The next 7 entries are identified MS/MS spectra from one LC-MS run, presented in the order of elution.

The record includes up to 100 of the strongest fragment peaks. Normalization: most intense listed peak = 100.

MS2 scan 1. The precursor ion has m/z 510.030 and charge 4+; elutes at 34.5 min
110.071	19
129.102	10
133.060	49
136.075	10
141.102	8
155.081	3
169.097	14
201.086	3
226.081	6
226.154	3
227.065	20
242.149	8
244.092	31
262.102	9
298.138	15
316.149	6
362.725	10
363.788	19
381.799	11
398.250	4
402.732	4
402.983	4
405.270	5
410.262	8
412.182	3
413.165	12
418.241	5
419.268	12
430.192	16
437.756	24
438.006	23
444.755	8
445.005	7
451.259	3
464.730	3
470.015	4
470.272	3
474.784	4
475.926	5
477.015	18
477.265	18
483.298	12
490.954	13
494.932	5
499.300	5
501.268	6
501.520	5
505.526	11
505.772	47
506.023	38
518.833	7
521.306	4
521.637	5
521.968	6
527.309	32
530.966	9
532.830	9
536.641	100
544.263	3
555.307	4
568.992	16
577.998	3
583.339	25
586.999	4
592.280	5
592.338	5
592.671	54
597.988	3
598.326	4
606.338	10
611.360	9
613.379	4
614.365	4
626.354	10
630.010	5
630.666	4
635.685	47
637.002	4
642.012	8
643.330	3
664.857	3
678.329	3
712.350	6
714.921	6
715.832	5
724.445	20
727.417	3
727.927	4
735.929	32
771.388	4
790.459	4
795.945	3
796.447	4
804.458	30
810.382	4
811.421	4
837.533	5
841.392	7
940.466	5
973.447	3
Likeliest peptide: IQRTPKIQVYSRHPAEN - 99%
Matched intensity: 62% | From protein: Beta-2-microglobulin (B2M, P61769) | Protein's organism: Homo sapiens
Peaks accounted for:
536.641	b13(3+)
592.671	b15(3+)
133.060	y1
635.685	b16(3+)
505.772	precursor-17(4+)
506.023	precursor-17(4+) M+1
735.929	b12(2+)
244.092	y2-18
804.458	b13(2+)
724.445	b6
110.071	imm. H
430.192	y4
568.992	b14(3+)
298.138	PAE internal
169.097	PA internal
490.954	b12(3+)
413.165	y4-17
419.268	b7(2+)
483.298	b8(2+)
505.526	precursor-18(4+)
362.725	b6(2+)
136.075	imm. Y
532.830	b9(2+)
262.102	y2
141.102	PA-28 internal
242.149	b2
410.262	b7-18(2+)
642.012	y16(3+)
499.300	b4
592.280	y10-17(2+)
837.533	b7
811.421	y14-18(2+)
474.784	b8-17(2+)
810.382	y7
796.447	b13-17(2+) M+1
398.250	b3
614.365	b10(2+)
973.447	y8
226.154	PK internal
795.945	b13-17(2+)
544.263	YSRH internal
727.417	b12-17(2+)
201.086	AE internal
412.182	y4-18

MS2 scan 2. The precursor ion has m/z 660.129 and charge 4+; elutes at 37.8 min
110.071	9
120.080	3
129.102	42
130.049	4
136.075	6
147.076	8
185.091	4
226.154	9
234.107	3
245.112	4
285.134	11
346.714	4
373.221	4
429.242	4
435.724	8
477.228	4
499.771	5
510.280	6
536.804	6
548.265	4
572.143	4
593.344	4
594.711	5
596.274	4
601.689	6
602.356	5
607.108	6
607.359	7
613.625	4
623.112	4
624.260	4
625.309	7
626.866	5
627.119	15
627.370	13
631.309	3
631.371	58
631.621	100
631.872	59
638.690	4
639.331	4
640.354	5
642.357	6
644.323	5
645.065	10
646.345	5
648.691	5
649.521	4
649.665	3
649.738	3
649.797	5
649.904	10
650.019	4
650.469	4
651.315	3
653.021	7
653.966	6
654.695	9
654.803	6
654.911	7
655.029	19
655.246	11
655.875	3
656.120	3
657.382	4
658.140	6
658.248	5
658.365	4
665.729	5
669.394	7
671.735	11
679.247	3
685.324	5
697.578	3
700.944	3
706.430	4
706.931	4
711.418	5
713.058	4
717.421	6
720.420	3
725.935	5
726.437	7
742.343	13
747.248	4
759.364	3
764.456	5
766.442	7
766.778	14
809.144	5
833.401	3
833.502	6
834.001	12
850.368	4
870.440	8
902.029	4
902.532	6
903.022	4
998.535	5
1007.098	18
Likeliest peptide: DPKFHPLHSKIIIIKKGHAKDSQ - 99%
Matched intensity: 53% | From protein: Insulin-like growth factor-binding protein 3 (IGFBP3, P17936) | Protein's organism: Homo sapiens
Peaks accounted for:
631.621	y22(4+) M+1
631.872	y22(4+) M+2
631.371	y22(4+)
1007.098	y18(2+)
766.778	y20(3+) M+1
742.343	y7
671.735	y18(3+)
110.071	imm. H
147.076	y1
435.724	y8(2+)
870.440	y8
625.309	b5
726.437	y13(2+) M+1
669.394	y12(2+)
607.359	y21(4+) M+1
766.442	y20(3+)
601.689	y16(3+)
510.280	PKFH internal
607.108	y21(4+)
902.532	y16(2+) M+1
717.421	y19(3+)
833.502	y15(2+)
725.935	y13(2+)
809.144	y21(3+)
499.771	y9(2+)
998.535	y9
685.324	y6
902.029	y16(2+)
373.221	PKF internal
548.265	y5
185.091	a2
477.228	y4
130.049	y1-17
655.875	precursor-17(4+)
120.080	imm. F
656.120	precursor-17(4+) M+1
234.107	y2
720.420	PKFHPL internal

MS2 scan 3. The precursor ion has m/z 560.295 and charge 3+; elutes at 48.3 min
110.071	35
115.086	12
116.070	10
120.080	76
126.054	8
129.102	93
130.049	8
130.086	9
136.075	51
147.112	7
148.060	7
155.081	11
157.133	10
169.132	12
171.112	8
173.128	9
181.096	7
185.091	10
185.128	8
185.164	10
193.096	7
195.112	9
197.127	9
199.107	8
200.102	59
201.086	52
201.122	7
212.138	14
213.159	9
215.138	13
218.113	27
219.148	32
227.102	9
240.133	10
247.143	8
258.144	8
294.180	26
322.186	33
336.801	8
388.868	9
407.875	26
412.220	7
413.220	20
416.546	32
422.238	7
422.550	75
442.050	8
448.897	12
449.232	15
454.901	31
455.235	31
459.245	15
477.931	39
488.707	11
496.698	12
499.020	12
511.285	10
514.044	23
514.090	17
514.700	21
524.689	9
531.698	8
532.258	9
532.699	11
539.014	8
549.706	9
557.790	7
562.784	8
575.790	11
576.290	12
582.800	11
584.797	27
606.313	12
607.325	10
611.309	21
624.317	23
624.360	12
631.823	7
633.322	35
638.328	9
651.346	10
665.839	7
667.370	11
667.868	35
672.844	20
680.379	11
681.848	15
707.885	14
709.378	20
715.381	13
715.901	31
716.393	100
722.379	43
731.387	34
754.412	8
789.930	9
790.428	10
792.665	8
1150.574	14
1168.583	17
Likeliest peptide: LAHHFGKEFTPPVQA - 99%
Matched intensity: 33% | From protein: Hemoglobin subunit beta (HBB, P68871) | Protein's organism: Homo sapiens
Peaks accounted for:
120.080	imm. F
200.102	y2-18
201.086	y2-17
722.379	b13-18(2+)
633.322	b11(2+)
110.071	imm. H
731.387	b13(2+)
322.186	b3
218.113	y2
584.797	b10(2+)
294.180	PPV internal
624.317	b11-18(2+)
672.844	b12-18(2+)
1168.583	b10
459.245	b4
681.848	b12(2+)
1150.574	b10-18
606.313	b5
576.290	b10-18(2+) M+1
575.790	b10-18(2+)
511.285	y5
157.133	a2
185.128	b2
422.238	PPVQ internal

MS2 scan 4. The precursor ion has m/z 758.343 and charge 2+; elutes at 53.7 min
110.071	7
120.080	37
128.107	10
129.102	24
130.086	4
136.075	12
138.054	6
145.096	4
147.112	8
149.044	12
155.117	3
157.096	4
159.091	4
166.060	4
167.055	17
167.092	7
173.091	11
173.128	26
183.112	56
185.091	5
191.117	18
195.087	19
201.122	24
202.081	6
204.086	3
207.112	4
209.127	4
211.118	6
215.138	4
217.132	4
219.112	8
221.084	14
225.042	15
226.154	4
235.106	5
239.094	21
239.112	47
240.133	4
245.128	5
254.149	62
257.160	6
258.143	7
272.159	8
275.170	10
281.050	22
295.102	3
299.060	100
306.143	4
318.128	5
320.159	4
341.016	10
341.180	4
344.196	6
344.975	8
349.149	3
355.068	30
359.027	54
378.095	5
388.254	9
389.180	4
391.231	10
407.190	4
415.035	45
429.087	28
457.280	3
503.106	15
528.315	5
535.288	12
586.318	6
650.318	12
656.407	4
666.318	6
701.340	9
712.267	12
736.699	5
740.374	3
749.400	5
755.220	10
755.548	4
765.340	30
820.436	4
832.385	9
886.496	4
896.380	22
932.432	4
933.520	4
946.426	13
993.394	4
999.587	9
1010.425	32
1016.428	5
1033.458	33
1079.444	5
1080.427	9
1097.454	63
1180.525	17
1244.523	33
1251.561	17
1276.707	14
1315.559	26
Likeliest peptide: VTAFSNMDDM(+15.99)LQK - 99%
Matched intensity: 47% | From protein: Collagen alpha-1(XV) chain (COL15A1, P39059) | Protein's organism: Homo sapiens
Peaks accounted for:
1097.454	y9
254.149	b3-18
183.112	b2-18
120.080	imm. F
1033.458	y9-64
1244.523	y10
1010.425	y8
765.340	y6
1315.559	y11
173.128	a2
201.122	b2
129.102	y1-18
896.380	y7
1180.525	y10-64
1251.561	y11-64
946.426	y8-64
650.318	y5
535.288	y4
275.170	y2
388.254	y3
1080.427	y9-17
832.385	y7-64
701.340	y6-64
147.112	y1
272.159	b3
258.143	y2-17
586.318	y5-64
257.160	y2-18
378.095	DDM(+15.99) internal
1079.444	y9-18
130.086	y1-17
320.159	TAF internal
306.143	AFS internal
389.180	M(+15.99)LQ internal
407.190	TAFS internal
993.394	y8-17
349.149	FSN internal

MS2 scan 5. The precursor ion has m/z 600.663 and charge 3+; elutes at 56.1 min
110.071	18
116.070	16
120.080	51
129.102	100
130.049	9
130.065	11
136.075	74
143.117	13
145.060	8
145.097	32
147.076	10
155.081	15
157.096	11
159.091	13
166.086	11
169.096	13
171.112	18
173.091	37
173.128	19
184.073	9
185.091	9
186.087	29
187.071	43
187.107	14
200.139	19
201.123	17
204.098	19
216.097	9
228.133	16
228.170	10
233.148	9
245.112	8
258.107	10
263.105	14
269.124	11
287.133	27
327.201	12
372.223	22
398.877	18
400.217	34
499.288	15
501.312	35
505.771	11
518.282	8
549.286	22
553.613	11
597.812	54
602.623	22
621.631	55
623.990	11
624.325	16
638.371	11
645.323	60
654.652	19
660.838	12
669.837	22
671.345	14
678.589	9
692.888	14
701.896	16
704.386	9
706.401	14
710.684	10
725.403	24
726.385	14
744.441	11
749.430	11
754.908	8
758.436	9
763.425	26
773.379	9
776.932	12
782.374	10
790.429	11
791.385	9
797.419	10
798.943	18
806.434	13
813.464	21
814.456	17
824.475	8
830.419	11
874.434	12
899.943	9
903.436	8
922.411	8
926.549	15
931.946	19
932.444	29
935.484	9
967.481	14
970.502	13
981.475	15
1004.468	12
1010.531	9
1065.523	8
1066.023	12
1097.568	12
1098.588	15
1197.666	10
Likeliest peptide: ATNIVKWITKQQNAQG - 99%
Matched intensity: 27% | From protein: Alpha-2-macroglobulin (A2M, P01023) | Protein's organism: Homo sapiens
Peaks accounted for:
187.071	y2-17
173.091	b2
400.217	b4
145.097	a2
186.087	y2-18
287.133	b3
763.425	b13(2+)
372.223	a4
813.464	b7
204.098	y2
798.943	b14(2+)
814.456	y14(2+)
155.081	b2-18
926.549	b8
499.288	b5
706.401	b12(2+)
970.502	y9-17
159.091	imm. W
874.434	y8
327.201	NIV internal
790.429	b14-17(2+)
269.124	b3-18
258.107	y3-17
773.379	y7
754.908	b13-17(2+)

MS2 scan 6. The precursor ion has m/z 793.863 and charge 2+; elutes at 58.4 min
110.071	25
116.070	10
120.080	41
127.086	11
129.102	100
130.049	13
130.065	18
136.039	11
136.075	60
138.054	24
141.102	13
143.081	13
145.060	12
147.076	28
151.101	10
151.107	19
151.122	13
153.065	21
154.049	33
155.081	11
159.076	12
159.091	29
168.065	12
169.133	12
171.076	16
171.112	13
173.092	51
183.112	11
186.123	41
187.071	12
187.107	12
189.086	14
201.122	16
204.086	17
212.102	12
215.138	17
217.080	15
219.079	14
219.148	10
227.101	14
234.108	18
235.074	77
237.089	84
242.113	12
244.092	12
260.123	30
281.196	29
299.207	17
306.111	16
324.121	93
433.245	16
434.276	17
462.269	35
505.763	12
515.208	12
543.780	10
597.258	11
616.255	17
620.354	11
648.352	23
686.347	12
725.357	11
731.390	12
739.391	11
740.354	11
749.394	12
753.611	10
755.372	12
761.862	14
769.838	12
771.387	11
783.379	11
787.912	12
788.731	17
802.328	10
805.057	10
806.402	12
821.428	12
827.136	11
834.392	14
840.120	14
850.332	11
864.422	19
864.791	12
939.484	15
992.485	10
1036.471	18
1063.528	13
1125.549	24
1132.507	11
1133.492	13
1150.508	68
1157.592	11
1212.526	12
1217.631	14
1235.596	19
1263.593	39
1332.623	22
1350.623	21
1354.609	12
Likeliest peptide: GKLYWTDGDNISM(+15.99)A - 99%
Matched intensity: 41% | From protein: Prolow-density lipoprotein receptor-related protein 1 (LRP1, Q07954) | Protein's organism: Homo sapiens
Peaks accounted for:
324.121	y3
237.089	y2
1150.508	b10
136.075	imm. Y
173.092	y2-64
186.123	b2
1263.593	b11
462.269	b4
260.123	y3-64
281.196	b3-18
159.091	imm. W
648.352	b5
1332.623	b12-18
1350.623	b12
864.422	b7
1235.596	a11
1036.471	b9
299.207	b3
434.276	a4
306.111	y3-18
761.862	precursor-64(2+)
219.079	y2-18
1133.492	b10-17
731.390	b6-18
749.394	b6
620.354	a5
1132.507	b10-18

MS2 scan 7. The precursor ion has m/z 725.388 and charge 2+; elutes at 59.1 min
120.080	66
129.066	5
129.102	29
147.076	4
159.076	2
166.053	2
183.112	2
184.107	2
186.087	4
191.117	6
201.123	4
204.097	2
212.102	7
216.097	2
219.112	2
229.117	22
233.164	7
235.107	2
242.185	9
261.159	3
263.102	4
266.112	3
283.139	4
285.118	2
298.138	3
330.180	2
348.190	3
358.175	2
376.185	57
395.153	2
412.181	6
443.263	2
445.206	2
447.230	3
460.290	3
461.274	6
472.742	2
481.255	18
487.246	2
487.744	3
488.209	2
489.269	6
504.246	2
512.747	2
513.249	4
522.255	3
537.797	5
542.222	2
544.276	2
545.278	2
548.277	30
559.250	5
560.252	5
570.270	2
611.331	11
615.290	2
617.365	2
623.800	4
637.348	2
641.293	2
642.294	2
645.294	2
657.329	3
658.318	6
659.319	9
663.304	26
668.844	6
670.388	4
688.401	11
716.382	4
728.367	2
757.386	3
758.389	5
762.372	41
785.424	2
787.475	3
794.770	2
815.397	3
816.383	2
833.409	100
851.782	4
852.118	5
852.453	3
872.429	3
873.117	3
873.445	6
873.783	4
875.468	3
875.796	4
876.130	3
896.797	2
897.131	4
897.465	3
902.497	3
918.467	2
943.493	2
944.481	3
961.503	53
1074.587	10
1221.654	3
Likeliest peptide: LDFLKAVDTNRAS - 99%
Matched intensity: 72% | From protein: Plexin domain-containing protein 2 (PLXDC2, Q6UX71) | Protein's organism: Homo sapiens
Peaks accounted for:
833.409	y8
120.080	imm. F
376.185	b3
961.503	y9
762.372	y7
548.277	y5
663.304	y6
229.117	b2
481.255	y9(2+)
611.331	y11(2+)
688.401	b6
1074.587	y10
242.185	LK internal
233.164	FL-28 internal
461.274	a4
668.844	y12(2+)
489.269	b4
537.797	y10(2+)
263.102	DF internal
670.388	b6-18
201.123	a2
716.382	precursor-18(2+)
460.290	FLKA internal
902.497	b8
944.481	y9-17
447.230	y4
815.397	y8-18
1221.654	y11
261.159	FL internal
787.475	b7
348.190	a3
472.742	y9-17(2+)
637.348	b11(2+)
943.493	y9-18
216.097	TN internal
816.383	y8-17
235.107	DF-28 internal
358.175	b3-18
617.365	b5
159.076	y2-18
645.294	y6-18
Looks chimeric with: NPAEFVVNTSNAGAG/2 at m/z 724.34, with y2 147.076, y3 204.097, b2 212.102, b3 283.139, b4 412.181, b5 559.250, b6 658.318, b7 757.386

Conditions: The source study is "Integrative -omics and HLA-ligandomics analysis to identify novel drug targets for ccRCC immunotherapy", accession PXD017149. Taxon: Homo sapiens. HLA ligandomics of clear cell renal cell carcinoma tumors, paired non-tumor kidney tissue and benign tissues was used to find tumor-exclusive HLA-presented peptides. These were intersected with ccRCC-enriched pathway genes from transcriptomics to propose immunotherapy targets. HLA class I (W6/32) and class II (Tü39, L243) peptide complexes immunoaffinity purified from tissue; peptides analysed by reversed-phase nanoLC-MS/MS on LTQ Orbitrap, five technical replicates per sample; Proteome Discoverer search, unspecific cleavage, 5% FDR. Sample details: material: tumor tissue; clinical group: clear cell renal cell carcinoma; extract: HLA class II peptides (Tü39 and L243 immunoprecipitation). No protease was added before measurement. The mass spectrometer used was LTQ Orbitrap, with HCD as the fragmentation method.